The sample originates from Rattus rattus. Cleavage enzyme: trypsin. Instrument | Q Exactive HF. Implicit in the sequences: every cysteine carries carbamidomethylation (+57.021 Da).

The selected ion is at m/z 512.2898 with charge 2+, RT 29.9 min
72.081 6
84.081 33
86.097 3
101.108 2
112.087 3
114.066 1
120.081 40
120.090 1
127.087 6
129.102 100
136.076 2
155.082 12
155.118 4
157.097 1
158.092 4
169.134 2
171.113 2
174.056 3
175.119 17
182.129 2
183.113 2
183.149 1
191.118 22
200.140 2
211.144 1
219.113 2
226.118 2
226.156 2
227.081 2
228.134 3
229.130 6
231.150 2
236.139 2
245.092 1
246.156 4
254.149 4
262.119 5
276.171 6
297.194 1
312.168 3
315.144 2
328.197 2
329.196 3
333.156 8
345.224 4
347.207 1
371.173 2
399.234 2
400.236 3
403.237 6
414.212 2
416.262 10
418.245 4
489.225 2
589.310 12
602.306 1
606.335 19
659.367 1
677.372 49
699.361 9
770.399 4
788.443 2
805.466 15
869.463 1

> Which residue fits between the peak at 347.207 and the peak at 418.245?
Spacing 71.038 -> alanine (A), residue mass 71.037.

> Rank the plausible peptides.
AFKAW(kyn)AVAR (confidence 90%)

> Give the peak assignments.
ion	m/z
y6+	677.372
immonium F	120.081
immonium K-NH3	84.081
a2+	191.118
y5+	606.335
y1+	175.119
y7+	805.466
y5-NH3+	589.310
y4+	416.262
internal AW(kyn)A	333.156
y7++	403.237
internal FK	276.171
immonium V	72.081
y2-NH3+	229.130
internal AW(kyn)	262.119
b4+	418.245
y3+	345.224
y2+	246.156
y1-NH3+	158.092
b3-H2O+	329.196
immonium R-NH3	112.087
b4-H2O+	400.236
y3-NH3+	328.197
internal AV	171.113
immonium K	101.108
internal KA	200.140
b2+	219.113
y4-NH3+	399.234
y7-NH3+	788.443
b3+	347.207